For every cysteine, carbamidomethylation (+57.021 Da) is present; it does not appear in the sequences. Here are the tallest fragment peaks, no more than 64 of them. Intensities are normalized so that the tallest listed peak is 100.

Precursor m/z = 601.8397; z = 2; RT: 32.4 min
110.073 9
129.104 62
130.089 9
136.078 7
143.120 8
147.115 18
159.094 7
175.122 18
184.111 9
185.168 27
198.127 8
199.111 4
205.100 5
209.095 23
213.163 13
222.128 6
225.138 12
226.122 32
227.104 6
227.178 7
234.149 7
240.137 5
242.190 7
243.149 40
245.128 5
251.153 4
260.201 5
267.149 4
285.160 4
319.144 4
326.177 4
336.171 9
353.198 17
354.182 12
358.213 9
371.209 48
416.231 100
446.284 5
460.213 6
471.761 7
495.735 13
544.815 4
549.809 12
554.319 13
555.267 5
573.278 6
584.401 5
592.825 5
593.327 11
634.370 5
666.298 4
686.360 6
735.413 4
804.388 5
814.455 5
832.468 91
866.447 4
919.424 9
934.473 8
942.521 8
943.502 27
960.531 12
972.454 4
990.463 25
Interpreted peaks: 129.104 [y_1-H2O] | 130.089 [y_1-NH3] | 147.115 [y_1] | 159.094 [immonium W] | 199.111 [internal PT] | 225.138 [b_2-H2O] | 226.122 [b_2-NH3] | 242.190 [y_2-H2O] | 243.149 [b_2] | 260.201 [y_2] | 285.160 [b_5++] | 353.198 [b_3-H2O] | 354.182 [b_3-NH3] | 371.209 [b_3] | 446.284 [y_3] | 471.761 [y_8-H2O++] | 544.815 [y_9++] | 573.278 [internal PTSTW] | 593.327 [precursor-NH3++] | 634.370 [y_5] | 686.360 [internal PTSTWI] | 735.413 [y_6] | 814.455 [y_7-H2O] | 832.468 [y_7] | 942.521 [y_8-H2O] | 943.502 [y_8-NH3] | 960.531 [y_8]
Leading candidate: NKQPTSTWIK
Estimated confidence: 99%
Calculated monoisotopic mass: 1201.6455 Da; Error: +16.1 ppm; Intensity explained: 53%; Bond coverage: 8 of 9; Observed mass: 1201.665 Da; Residues the ladder does not order: S6-T7

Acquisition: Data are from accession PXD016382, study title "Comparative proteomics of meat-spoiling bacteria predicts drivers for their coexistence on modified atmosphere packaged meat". Recorded for this sample: material: bacterial cells; medium: meat simulation medium; time: exponential growth phase. Enzymatic digestion was performed using trypsin. Recorded with HCD fragmentation (instrument: Q Exactive HF-X).